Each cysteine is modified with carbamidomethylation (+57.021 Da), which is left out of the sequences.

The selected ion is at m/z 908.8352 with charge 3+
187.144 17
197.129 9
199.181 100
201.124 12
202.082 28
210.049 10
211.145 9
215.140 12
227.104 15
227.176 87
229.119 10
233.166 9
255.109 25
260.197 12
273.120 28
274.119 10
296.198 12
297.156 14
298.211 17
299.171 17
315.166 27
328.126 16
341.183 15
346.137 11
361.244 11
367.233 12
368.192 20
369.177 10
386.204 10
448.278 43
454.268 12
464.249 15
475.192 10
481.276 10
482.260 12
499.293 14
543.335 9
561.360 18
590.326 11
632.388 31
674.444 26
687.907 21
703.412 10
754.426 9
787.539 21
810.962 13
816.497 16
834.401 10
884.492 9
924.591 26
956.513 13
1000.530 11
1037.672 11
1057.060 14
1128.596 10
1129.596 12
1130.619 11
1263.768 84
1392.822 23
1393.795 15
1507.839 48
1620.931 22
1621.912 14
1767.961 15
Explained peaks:
- 260.197: y2
- 361.244: y3
- 448.278: y4
- 561.360: y5
- 674.444: y6
- 787.539: y7
- 924.591: y8
- 1037.672: y9
- 1263.768: y11
- 632.388: y11++
- 1392.822: y12
- 1507.839: y13
- 754.426: y13++
- 1620.931: y14
- 810.962: y14++
- 1767.961: y15
- 884.492: y15++
- 956.513: y17++
- 1057.060: y19++
- 227.176: b2
- 298.211: b3
- 499.293: b5
- 687.907: y12-H2O++
- 481.276: b5-H2O
- 482.260: b5-NH3
- 1130.619: b21-NH3++
- 199.181: a2
- 187.144: int(TL-CO)
- 197.129: int(TL-H2O)
- 201.124: int(SI)
- 202.082: int(NS)
- 215.140: int(TL)
- 227.104: int(EP)
- 229.119: int(ID)
- 255.109: int(ANS-H2O)
- 273.120: int(ANS)
- 297.156: int(NSI-H2O)
- 299.171: int(LAN)
- 315.166: int(NSI)
- 346.137: int(NSGS)
- 386.204: int(LANS)
- 590.326: int(PELHL)
- 703.412: int(PELHLL)
Possible sequences:
- LLANSINSGSFIDEPELHLLISTLK 99%
Elemental formula: C123H202N30O39 | Matched intensity: 79% | From protein: FHA domain-containing protein (slmp-1, U4PEB6) | Taxon: Caenorhabditis elegans | Neutral mass: 2723.484 Da

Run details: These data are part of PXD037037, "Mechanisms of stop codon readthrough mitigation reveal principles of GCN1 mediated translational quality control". The study covers Caenorhabditis elegans and Homo sapiens. The proteins were cleaved with trypsin. Fragment spectra were generated by HCD and measured on Q Exactive HF.